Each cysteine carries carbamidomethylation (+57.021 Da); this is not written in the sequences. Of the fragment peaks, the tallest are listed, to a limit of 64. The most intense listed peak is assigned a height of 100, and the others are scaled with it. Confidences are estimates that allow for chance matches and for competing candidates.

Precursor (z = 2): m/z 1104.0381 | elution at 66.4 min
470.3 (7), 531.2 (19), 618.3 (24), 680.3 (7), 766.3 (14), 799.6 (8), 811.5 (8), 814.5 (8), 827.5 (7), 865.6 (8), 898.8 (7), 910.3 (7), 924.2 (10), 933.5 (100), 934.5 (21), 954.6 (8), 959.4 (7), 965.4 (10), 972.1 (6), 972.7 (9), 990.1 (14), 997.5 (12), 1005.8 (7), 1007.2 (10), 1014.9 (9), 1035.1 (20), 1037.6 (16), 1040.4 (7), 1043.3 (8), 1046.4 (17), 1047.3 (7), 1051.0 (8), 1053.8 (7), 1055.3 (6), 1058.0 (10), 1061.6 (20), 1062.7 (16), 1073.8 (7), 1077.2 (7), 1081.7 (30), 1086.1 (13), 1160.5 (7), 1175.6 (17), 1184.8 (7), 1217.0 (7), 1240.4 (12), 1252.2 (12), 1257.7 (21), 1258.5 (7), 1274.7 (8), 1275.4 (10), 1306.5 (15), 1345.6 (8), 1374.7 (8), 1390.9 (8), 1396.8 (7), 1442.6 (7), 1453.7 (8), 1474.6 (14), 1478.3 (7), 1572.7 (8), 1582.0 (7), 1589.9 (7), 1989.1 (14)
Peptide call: EQITNFEGLNGAPAFSPDGSR
Estimated probability: 90%
Molecular formula: C95H143N27O34
Monoisotopic mass: 2206.0291 Da
Precursor mass error: +14.8 ppm
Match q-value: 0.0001
Order not shown by the fragments: E1-N5, G8-L9, G11-A12, P13-A14, P17-R21
Peak identities:
y5 531.2
y6 618.3
y16++ 811.5
y9 933.5
y9 isotope 934.5
y11 1061.6
y11 isotope 1062.7
y12 1175.6
b12-NH3 1257.7
b12-NH3 isotope 1258.5
b12 1274.7
y14 1345.6
b14 1442.6
y15 1474.6
b15-NH3 1572.7
b15 1589.9

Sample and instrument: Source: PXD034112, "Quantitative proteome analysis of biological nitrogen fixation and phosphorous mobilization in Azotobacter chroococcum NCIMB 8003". Cells washed in phosphate buffer, sonicated, proteins precipitated with 2D Clean-Up kit, resuspended in urea buffer; label-free LC-MS/MS on Orbitrap Fusion. Enzyme: trypsin. Instrument = Orbitrap Fusion; fragmentation = CID. Fragments were measured at unit resolution, so match them within 0.5 m/z.